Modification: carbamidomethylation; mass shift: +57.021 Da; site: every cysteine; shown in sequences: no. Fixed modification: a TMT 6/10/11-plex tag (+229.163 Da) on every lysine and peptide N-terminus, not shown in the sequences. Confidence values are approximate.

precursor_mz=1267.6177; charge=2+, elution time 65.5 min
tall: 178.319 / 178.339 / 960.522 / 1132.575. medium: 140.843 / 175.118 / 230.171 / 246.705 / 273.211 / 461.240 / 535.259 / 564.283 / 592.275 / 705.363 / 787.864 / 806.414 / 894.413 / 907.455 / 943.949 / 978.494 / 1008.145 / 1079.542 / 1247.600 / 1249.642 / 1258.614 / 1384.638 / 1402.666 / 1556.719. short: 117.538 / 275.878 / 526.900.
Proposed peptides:
- ACMLTTATAHDGDVNVISWSR - very high
PTMs: only the fixed ones
Precursor mass error: -1.9 ppm
Backbone bonds with an ion: 15 of 20
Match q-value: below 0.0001
Protein match: Glutamate-rich WD repeat-containing protein 1 (GRWD1, Q9BQ67)
Protein positions: 298-318
Observed mass: 2533.221 Da
Stretches of unproven order: A1-C2, G12-D13, V14-N15, S18-S20
Annotation:
  175.118 y1
  535.259 y4
  960.522 y8
  1132.575 y10
  1247.600 y11
  1384.638 y12
  1556.719 y14
  461.240 b2
  592.275 b3
  705.363 b4
  806.414 b5
  907.455 b6
  978.494 b7
  1079.542 b8
  1402.666 b11
  787.864 b13^2+
  894.413 b15^2+
  943.949 b16^2+
  273.211 a1
  564.283 a3
  1258.614 precursor-18^2+
  230.171 cleaved tag

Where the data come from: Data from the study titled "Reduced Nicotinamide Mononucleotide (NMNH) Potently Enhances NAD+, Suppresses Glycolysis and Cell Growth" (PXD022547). Species of origin: Homo sapiens. Recorded for this sample: material: cultured cells. Proteins were cut into peptides with trypsin. Setup: Orbitrap Fusion Lumos, HCD.